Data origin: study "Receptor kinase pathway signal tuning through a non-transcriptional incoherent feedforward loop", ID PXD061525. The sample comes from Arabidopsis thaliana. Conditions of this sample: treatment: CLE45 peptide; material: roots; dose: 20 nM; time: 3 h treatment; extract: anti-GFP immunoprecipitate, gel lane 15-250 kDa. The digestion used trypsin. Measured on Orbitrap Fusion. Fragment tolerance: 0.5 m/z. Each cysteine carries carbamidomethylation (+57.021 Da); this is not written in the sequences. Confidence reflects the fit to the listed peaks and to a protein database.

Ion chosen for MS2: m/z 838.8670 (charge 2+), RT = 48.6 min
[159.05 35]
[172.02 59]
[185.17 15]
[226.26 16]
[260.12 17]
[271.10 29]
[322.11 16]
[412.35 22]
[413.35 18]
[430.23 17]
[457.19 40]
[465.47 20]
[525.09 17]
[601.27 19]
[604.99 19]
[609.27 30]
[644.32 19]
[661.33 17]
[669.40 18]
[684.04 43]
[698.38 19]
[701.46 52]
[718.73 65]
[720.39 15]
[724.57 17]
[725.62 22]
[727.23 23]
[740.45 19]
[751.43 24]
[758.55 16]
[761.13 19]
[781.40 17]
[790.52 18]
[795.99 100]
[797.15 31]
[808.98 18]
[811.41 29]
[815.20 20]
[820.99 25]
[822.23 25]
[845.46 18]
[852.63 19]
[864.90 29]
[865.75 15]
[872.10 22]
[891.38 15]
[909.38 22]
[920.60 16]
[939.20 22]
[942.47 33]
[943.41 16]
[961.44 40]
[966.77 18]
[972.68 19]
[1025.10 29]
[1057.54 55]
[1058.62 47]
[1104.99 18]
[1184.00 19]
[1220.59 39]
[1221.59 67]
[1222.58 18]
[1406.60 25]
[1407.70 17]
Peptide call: GNVWYDMSYDDAIK - 0.99
Modified residues: none | Chemical formula: C75H105N17O25S | Theoretical neutral mass: 1675.7188 Da | Precursor error: +0.4 ppm | Explained intensity: 26% | Bonds covered: 7 of 13 | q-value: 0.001 | Precursor neutral mass: 1675.719 Da | Order not fixed by the main ion series: G1-N2, S8-A12, I13-K14
Assigned peaks: W immonium 159.05, b2+ 172.02, y2+ 260.12, b3+ 271.10, b4+ 457.19, y7+ 811.41, y8+ 942.47, y8+ iso1 943.41, y9+ 1057.54, y9+ iso1 1058.62, y10+ 1220.59, y11+ 1406.60, y11+ iso1 1407.70